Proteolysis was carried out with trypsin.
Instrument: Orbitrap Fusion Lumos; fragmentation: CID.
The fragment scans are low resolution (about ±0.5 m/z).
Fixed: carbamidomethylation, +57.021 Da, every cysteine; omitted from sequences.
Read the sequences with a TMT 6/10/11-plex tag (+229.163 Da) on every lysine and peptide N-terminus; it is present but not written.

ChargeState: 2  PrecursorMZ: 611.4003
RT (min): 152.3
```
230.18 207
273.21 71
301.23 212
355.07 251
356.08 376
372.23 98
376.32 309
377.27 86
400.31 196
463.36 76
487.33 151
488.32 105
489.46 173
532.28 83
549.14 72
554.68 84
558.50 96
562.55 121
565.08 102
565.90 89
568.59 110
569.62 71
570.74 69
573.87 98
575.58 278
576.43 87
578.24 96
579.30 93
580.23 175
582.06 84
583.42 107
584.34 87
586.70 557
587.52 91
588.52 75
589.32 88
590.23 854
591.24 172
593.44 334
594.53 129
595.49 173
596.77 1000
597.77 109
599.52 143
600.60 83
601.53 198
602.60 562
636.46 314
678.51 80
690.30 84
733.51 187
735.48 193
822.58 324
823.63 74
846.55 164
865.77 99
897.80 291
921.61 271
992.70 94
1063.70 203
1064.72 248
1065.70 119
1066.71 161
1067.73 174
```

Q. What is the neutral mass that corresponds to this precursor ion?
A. In daltons, 1220.786, from (m/z − 1.00728) × 2.

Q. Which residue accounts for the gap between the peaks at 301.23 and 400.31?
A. Taking the difference yields 99.08, in agreement with valine (V), residue mass 99.07.

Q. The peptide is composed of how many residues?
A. The peptide has 7 residues.

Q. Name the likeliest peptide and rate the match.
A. AVSVFLK, very strong, 98%

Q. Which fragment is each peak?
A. y1+ +K = 376.32, y2+ +L = 489.46, y3+ +F = 636.46, y4+ +V = 735.48, y5+ +S = 822.58, y6+ +V = 921.61, b1+ +A = 301.23, b2+ +V = 400.31, b3+ +S = 487.33, b5+ +VF = 733.51, b6+ +L = 846.55, a1+ = 273.21, a2+ = 372.23, precursor-H2O++ = 602.60, y1+ 13C = 377.27, y5+ 13C = 823.63

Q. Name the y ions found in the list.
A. y1, y2, y3, y4, y5 and y6.

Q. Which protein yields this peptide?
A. Proton-coupled zinc antiporter SLC30A9, mitochondrial (Slc30a9, Q5IRJ6), residues 227 to 233.